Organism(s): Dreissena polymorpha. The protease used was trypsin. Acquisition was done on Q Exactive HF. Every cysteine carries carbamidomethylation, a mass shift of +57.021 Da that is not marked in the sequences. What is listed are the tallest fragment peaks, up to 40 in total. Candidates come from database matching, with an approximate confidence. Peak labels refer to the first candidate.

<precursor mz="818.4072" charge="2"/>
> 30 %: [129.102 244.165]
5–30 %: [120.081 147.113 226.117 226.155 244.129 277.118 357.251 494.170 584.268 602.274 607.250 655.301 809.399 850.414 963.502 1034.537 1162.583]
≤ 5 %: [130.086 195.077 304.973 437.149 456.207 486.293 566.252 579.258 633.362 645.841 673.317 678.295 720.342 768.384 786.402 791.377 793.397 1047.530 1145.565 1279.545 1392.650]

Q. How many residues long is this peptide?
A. Peptide length = 14 residues.

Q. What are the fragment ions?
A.
147.113	y1
244.165	y2
357.251	y3
486.293	y4
633.362	y5
793.397	y6
850.414	y7
963.502	y8
1034.537	y9
602.274	b5
673.317	b6
786.402	b7
1392.650	b12
129.102	y1-18
130.086	y1-17
226.155	y2-18
1145.565	y10-17
456.207	b4-18
584.268	b5-18
655.301	b6-18
768.384	b7-18
809.399	prec-18^2+
244.129	internal DK
277.118	internal FE
437.149	internal CFE
494.170	internal GCFE
120.081	imm F

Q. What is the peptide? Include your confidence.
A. ETDKQALGCFELPK - 0.99

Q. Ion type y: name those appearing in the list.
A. y1, y2, y3, y4, y5, y6, y7, y8 and y9.

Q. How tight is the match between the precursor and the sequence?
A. Using the theoretical m/z of 818.4060, one obtains an error of +1.5 ppm.

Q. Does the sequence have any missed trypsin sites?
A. Uncut after K4; total 1.

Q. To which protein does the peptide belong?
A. Uncharacterized protein (DPMN_101509, A0A9D4R964), residues 131 to 144.